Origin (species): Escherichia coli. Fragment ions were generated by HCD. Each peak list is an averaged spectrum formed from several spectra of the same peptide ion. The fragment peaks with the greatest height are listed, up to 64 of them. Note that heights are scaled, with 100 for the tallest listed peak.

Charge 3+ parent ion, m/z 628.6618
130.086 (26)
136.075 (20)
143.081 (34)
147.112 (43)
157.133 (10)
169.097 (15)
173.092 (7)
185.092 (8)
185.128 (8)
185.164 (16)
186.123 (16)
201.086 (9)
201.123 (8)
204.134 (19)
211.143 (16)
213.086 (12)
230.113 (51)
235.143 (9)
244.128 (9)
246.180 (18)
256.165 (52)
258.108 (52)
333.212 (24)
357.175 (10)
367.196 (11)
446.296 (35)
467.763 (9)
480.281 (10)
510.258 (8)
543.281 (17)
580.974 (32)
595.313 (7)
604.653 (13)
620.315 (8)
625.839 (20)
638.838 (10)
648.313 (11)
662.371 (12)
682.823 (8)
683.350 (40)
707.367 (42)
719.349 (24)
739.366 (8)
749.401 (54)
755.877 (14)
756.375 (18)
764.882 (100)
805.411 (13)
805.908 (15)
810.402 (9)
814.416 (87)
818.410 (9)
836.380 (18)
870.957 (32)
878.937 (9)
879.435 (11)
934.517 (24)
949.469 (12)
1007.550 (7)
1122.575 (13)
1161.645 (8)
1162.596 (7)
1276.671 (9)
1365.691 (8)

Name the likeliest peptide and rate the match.
AALVDHDNIK[Carboxymethyl]STDISVK
Estimated confidence: near certain

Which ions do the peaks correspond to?
y1-NH3 130.086; b2 143.081; y1 147.112; y2 246.180; b3 256.165; y3 333.212; y4 446.296; y6 662.371; y7 749.401; y13-H2O++ 756.375; y14-H2O++ 805.908; b8 836.380; b9 949.469